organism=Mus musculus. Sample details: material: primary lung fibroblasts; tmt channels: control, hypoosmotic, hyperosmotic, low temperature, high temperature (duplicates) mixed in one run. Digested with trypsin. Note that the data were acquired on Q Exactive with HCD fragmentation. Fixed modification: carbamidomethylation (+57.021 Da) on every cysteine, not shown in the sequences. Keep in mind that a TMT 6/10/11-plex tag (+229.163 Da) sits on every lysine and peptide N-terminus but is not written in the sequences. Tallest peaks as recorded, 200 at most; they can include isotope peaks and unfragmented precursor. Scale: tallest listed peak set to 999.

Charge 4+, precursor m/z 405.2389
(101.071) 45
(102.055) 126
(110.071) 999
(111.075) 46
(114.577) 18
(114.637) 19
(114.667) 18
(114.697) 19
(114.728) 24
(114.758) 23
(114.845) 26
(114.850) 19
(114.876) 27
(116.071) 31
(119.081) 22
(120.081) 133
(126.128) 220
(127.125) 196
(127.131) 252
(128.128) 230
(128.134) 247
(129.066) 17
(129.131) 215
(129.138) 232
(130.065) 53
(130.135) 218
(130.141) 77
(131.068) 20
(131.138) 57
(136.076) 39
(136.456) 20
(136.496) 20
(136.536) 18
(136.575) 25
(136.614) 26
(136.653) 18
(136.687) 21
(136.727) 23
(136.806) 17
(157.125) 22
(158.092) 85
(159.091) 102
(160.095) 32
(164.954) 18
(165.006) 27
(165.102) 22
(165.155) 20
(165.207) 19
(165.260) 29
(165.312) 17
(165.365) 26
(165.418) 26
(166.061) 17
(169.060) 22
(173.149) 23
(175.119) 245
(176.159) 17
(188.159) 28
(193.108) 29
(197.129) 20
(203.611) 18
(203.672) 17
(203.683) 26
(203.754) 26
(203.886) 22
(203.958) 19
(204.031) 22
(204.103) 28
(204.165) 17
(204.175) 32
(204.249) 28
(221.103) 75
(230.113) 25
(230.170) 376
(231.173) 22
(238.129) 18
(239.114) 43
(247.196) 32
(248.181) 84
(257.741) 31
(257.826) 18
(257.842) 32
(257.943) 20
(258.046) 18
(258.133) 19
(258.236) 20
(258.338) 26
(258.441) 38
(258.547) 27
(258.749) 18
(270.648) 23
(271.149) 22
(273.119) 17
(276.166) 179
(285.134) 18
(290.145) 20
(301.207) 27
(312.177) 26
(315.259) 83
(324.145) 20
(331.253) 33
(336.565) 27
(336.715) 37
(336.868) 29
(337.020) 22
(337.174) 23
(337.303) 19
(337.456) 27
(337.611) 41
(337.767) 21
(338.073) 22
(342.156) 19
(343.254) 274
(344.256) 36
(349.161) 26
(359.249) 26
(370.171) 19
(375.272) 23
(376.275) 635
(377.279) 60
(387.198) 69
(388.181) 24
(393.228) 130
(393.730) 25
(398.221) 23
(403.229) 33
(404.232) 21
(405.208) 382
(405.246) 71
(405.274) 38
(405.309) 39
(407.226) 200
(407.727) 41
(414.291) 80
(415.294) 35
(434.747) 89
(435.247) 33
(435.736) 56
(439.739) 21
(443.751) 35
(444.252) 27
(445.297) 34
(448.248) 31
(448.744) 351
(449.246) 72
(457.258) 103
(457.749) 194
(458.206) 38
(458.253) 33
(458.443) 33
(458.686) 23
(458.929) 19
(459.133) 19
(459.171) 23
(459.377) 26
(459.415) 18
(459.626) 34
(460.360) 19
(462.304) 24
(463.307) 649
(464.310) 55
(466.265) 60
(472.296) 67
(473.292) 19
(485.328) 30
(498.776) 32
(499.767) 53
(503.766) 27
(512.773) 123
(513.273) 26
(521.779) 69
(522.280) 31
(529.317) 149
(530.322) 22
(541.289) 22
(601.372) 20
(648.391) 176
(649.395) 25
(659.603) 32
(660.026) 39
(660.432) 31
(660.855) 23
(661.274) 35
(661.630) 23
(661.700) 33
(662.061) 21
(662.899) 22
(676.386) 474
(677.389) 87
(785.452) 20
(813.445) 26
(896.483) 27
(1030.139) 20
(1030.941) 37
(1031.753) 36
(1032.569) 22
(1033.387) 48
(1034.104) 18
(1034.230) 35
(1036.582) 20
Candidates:
1) LEGFHTQISK: firm
Chemical formula: C68[13C]8H122N16[15N]2O20; Monoisotopic mass: 1616.9292 Da; Error: -1.7 ppm; Share of listed intensity explained: 61%; Backbone bonds with an ion: 9 of 9; Source protein: Proteasome activator complex subunit 1 (Psme1, P97371); Residues: 167-176; Stretches of unproven order: none
Annotated peaks:
101.071 → Q immonium
102.055 → E immonium
110.071 → H immonium
111.075 → H immonium M+1
120.081 → F immonium
126.128 → reporter
127.125 → reporter
127.131 → reporter
128.128 → reporter
128.134 → reporter
129.131 → reporter
129.138 → reporter
130.135 → reporter
130.141 → reporter
131.138 → reporter
221.103 → internal-HT-18
230.113 → internal-TQ
230.170 → cleaved tag
231.173 → cleaved tag M+1
239.114 → internal-HT
285.134 → internal-FH
315.259 → a1
342.156 → internal-GFH
343.254 → b1
344.256 → b1 M+1
359.249 → y1-17
376.275 → y1
377.279 → y1 M+1
398.221 → b5-18^2
407.226 → b5^2
407.727 → b5^2 M+1
445.297 → y2-18
448.744 → b6-18^2
449.246 → b6-18^2 M+1
457.749 → b6^2
458.253 → b6^2 M+1
463.307 → y2
464.310 → y2 M+1
472.296 → b2
512.773 → b7-18^2
513.273 → b7-18^2 M+1
521.779 → b7^2
522.280 → b7^2 M+1
529.317 → b3
530.322 → b3 M+1
648.391 → a4
649.395 → a4 M+1
676.386 → b4
677.389 → b4 M+1
785.452 → a5
813.445 → b5
896.483 → b6-18